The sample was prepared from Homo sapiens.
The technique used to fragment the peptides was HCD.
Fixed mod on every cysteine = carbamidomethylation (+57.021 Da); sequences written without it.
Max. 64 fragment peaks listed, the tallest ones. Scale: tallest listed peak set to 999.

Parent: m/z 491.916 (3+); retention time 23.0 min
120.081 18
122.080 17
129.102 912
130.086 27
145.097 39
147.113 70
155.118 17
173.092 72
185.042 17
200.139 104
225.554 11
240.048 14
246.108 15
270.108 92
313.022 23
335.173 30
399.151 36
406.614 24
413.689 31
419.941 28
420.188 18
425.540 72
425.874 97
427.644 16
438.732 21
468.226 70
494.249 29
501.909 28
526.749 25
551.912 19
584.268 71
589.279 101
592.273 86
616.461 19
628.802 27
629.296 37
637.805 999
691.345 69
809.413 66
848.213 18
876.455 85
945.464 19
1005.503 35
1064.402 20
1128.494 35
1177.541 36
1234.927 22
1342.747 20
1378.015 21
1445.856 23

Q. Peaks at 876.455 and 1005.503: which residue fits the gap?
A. Between the peaks lies a gap of 129.048, matching glutamate (E), for which the residue mass is 129.043.

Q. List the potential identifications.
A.
#1 AKPGDEGKVEQGMK (99%)

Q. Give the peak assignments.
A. {"147.113": "y1", "335.173": "y3", "592.273": "y5", "691.345": "y6", "876.455": "y8", "438.732": "y8++", "1005.503": "y9", "1177.541": "y11", "589.279": "y11++", "637.805": "y12++", "425.540": "y12+++", "200.139": "b2", "129.102": "y1-H2O", "130.086": "y1-NH3", "494.249": "y9-H2O++", "628.802": "y12-H2O++", "629.296": "y12-NH3++", "270.108": "int PGD", "399.151": "int PGDE", "584.268": "int PGDEGK", "425.874": "y12+++ iso1"}